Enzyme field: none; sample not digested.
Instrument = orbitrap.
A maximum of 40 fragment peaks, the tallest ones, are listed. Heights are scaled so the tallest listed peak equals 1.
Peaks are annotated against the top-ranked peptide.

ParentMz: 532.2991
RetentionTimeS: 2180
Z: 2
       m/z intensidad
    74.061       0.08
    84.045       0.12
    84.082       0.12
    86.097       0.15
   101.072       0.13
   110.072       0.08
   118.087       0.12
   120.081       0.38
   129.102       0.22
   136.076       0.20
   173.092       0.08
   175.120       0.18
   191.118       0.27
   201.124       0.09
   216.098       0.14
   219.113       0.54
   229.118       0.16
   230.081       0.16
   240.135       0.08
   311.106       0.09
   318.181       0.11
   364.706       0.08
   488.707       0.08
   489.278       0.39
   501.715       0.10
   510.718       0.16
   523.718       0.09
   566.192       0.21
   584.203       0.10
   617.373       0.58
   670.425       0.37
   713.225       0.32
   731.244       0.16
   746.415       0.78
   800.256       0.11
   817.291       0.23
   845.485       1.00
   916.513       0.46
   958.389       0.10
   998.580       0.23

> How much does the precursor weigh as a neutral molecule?
The neutral mass is 1062.584 Da, from (m/z − 1.00728) × 2.

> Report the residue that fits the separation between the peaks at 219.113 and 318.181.
The residue mass of valine (V) is 99.068, which matches the gap of 99.068.

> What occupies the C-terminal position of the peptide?
Arginine, symbol R.

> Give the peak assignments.
175.120 y1 +R
489.278 y4 +SIN
617.373 y5 +K
746.415 y6 +E
845.485 y7 +V
916.513 y8 +A
219.113 b2 +FA
318.181 b3 +V
364.706 y6-H2O^2
191.118 a2
201.124 internal SI
229.118 internal VE
84.045 immonium E-H2O
84.082 immonium K-NH3
86.097 immonium L/I
120.081 immonium F

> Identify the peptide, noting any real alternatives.
FAVEKSINR
Reliability: 99%